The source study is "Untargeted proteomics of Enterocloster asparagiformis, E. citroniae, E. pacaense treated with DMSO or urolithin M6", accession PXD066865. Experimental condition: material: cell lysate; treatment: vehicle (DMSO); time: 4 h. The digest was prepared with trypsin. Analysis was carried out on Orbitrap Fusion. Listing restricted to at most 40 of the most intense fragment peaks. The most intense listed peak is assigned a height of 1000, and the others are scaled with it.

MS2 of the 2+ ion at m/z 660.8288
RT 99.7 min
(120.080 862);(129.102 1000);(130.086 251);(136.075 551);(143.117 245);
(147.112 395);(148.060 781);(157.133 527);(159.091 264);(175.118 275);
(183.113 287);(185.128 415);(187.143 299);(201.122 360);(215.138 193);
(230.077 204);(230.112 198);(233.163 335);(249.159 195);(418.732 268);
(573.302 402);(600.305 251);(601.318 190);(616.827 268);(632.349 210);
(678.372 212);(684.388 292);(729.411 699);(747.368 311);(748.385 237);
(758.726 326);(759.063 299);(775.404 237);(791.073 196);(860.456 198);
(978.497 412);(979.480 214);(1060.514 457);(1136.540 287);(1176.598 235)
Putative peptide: LAEM[Oxidation]IKDWGIE (prob. 0.98)
Calculated monoisotopic mass: 1319.6431 Da
Precursor mass error: -0.1 ppm
Cleavages seen: 5 of 10
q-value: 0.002
Protein: ABC transporter, substrate-binding protein, family 3 (CLOSTASPAR_00467, C0CU18)
Residues: 296-306
Stretches of unproven order: L1-A2, E3-M4, K6-G9
Fragment annotation:
148.060 y1
157.133 a2
159.091 immonium W
185.128 b2
684.388 b6-H2O
747.368 y6
860.456 y7
1060.514 b9
1136.540 y9